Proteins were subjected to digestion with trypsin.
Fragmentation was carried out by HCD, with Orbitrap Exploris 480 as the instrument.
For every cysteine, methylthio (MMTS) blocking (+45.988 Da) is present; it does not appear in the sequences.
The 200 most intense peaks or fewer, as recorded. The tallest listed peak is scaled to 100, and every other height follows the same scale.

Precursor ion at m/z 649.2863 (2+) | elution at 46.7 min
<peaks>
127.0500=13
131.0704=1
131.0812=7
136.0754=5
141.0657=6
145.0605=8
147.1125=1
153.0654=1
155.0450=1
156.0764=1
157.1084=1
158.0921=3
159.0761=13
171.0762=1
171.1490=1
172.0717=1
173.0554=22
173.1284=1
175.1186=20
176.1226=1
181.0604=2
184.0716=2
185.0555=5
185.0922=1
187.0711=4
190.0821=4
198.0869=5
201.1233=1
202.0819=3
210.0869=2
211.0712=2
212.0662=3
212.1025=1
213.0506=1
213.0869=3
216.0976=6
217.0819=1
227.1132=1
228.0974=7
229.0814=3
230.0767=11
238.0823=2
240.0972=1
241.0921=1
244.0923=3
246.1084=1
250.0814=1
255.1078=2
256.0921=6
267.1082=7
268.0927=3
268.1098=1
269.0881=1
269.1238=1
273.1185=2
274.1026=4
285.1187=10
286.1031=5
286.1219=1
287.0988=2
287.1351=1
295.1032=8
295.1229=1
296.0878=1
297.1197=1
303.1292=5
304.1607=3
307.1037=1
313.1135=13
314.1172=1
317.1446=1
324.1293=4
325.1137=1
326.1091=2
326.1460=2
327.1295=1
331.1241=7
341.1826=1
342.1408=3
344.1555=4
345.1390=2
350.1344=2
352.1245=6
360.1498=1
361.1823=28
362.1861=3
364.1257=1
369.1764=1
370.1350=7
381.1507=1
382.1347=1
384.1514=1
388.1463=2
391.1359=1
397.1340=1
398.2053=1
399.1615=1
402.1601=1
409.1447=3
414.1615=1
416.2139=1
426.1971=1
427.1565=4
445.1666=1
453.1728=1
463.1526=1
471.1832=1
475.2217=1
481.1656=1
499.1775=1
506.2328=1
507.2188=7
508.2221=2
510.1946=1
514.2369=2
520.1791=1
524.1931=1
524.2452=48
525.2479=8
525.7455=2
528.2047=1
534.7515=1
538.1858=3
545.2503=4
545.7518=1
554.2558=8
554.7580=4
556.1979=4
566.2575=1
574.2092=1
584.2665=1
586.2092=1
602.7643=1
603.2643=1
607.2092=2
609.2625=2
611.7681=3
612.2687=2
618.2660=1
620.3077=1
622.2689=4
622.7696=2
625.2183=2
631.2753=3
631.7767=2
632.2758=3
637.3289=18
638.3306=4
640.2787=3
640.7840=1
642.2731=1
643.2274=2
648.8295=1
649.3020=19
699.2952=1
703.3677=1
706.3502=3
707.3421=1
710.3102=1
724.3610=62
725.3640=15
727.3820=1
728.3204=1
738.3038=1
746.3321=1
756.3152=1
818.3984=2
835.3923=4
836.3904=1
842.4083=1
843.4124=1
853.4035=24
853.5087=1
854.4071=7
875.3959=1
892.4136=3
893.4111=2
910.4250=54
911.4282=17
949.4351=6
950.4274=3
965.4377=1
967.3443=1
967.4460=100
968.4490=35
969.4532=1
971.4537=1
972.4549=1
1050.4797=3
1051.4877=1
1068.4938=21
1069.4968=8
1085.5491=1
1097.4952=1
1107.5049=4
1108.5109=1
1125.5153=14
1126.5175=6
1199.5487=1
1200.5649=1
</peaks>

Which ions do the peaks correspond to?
[(175.1186, "y1 +R"), (304.1607, "y2 +E"), (361.1823, "y3 +G"), (524.2452, "y4 +Y"), (637.3289, "y5 +I"), (724.3610, "y6 +S"), (853.4035, "y7 +E"), (910.4250, "y8 +G"), (967.4460, "y9 +G"), (1068.4938, "y10 +T"), (534.7515, "y10^2+"), (1125.5153, "y11 +G"), (173.0554, "b2 +GN(deam)"), (230.0767, "b3 +G"), (331.1241, "b4 +T"), (388.1463, "b5 +G"), (445.1666, "b6 +G"), (574.2092, "b7 +E"), (157.1084, "y1-18"), (158.0921, "y1-17"), (287.1351, "y2-17"), (344.1555, "y3-17"), (506.2328, "y4-18"), (507.2188, "y4-17"), (620.3077, "y5-17"), (706.3502, "y6-18"), (835.3923, "y7-18"), (892.4136, "y8-18"), (949.4351, "y9-18"), (475.2217, "y9-18^2+"), (1050.4797, "y10-18"), (1107.5049, "y11-18"), (554.2558, "y11-18^2+"), (611.7681, "y12-18^2+"), (155.0450, "b2-18"), (212.0662, "b3-18"), (213.0506, "b3-17"), (313.1135, "b4-18"), (370.1350, "b5-18"), (427.1565, "b6-18"), (556.1979, "b7-18"), (643.2274, "b8-18"), (756.3152, "b9-18"), (145.0605, "a2"), (202.0819, "a3"), (303.1292, "a4"), (360.1498, "a5"), (640.2787, "prec-18^2+"), (131.0812, "GT-28 internal"), (141.0657, "GT-18 internal"), (159.0761, "GT internal"), (173.1284, "SI-28 internal"), (187.0711, "GE internal"), (198.0869, "GTG-18 internal"), (201.1233, "SI internal"), (216.0976, "GTG internal"), (217.0819, "ES internal"), (244.0923, "GGE internal"), (256.0921, "N(deam)GT-18 internal"), (273.1185, "GTGG internal"), (274.1026, "N(deam)GT internal"), (345.1390, "TGGE internal"), (350.1344, "YGE internal"), (136.0754, "Imm-Y"), (176.1226, "y1 isotope"), (314.1172, "b4-18 isotope"), (362.1861, "y3 isotope"), (508.2221, "y4-17 isotope"), (525.2479, "y4 isotope"), (554.7580, "y11-18^2+ isotope"), (612.2687, "y12-18^2+ isotope"), (638.3306, "y5 isotope"), (640.7840, "prec-18^2+ isotope"), (725.3640, "y6 isotope"), (836.3904, "y7-18 isotope"), (854.4071, "y7 isotope"), (893.4111, "y8-18 isotope"), (911.4282, "y8 isotope"), (968.4490, "y9 isotope"), (969.4532, "y9 2nd isotope"), (1051.4877, "y10-18 isotope"), (1069.4968, "y10 isotope"), (1108.5109, "y11-18 isotope"), (1126.5175, "y11 isotope")]

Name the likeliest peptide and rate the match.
{"GN(deam)GTGGESIYGER": "95%"}

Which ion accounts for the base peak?
The identity of the m/z 967.4460 peak is y9: the last 9 residues (GGESIYGER), charge 1+.

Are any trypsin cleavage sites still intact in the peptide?
None were missed.

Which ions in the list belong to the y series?
y1, y2, y3, y4, y5, y6, y7, y8, y9, y10 and y11.